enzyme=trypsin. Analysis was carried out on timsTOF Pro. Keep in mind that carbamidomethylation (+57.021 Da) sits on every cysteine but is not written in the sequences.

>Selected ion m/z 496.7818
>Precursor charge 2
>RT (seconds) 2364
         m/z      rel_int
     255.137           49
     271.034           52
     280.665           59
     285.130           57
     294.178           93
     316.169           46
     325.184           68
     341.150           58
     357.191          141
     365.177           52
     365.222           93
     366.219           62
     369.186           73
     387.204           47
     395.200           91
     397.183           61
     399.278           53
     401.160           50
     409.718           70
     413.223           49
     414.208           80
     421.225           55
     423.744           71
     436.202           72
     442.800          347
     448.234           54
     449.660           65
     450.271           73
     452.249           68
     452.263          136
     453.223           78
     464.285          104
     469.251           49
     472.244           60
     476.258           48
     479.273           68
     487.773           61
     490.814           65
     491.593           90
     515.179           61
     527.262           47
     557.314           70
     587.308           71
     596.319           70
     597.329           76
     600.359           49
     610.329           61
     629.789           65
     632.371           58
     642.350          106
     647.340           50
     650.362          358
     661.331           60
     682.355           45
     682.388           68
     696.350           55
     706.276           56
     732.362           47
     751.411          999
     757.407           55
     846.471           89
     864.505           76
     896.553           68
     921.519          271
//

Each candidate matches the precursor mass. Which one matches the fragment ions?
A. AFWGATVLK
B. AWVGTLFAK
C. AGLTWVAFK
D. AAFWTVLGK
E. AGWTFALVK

Pick C, AGLTWVAFK. In terms of matched b and y ions, the counts are 1 for A, 4 for B, 7 for C, 1 for D and 2 for E.

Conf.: near certain, 99%
Fragment annotation: 751.411 = y6, 650.362 = y5, 921.519 = y8, 357.191 = internal WVA, 452.263 = y8-H2O(2+), 464.285 = y4, 294.178 = y2, 365.222 = y3, 846.471 = y7-H2O, 864.505 = y7, 423.744 = y7-H2O(2+), 325.184 = b4-H2O, 487.773 = prec-H2O(2+), 610.329 = b6-H2O, 387.204 = internal TWV